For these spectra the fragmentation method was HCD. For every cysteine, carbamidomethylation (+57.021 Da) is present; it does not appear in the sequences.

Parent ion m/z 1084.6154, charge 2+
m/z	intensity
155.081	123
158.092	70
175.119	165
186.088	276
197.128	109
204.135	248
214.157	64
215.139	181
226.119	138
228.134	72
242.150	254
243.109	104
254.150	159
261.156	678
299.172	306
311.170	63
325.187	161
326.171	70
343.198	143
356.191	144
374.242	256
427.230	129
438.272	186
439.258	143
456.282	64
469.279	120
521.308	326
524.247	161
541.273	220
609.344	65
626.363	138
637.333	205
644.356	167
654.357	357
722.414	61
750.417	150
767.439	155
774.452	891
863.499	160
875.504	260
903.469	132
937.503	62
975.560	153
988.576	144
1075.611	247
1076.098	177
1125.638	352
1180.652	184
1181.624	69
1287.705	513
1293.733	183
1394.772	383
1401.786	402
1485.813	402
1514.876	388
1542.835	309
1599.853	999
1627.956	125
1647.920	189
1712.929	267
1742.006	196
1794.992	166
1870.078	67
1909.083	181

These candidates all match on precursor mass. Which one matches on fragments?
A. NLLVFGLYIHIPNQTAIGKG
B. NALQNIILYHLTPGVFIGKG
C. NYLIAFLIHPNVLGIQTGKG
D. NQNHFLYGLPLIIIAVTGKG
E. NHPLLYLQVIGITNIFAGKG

B, NALQNIILYHLTPGVFIGKG. Series b and y, matched ions: 5 for A, 24 for B, 2 for C, 3 for D and 2 for E.

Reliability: 0.99
Fragment assignments:
155.081  int PG
158.092  a2
186.088  b2
197.128  int LT-H2O
204.135  y2
214.157  int LQ-CO
215.139  int LT
228.134  int NI
242.150  int LQ
243.109  int QN
254.150  int PGV
261.156  y3
299.172  b3
356.191  int LQN
374.242  y4
427.230  b4
469.279  int LQNI
521.308  y5
524.247  b5-NH3
541.273  b5
626.363  a6
637.333  b6-NH3
654.357  b6
750.417  b7-NH3
767.439  b7
774.452  y8
863.499  b8-NH3
875.504  y9
988.576  y10
1075.611  p-H2O++
1076.098  p-NH3++
1125.638  y11
1180.652  b10
1293.733  b11
1394.772  b12
1401.786  y13
1514.876  y14
1627.956  y15
1647.920  b15
1742.006  y16
1794.992  b16
1870.078  y17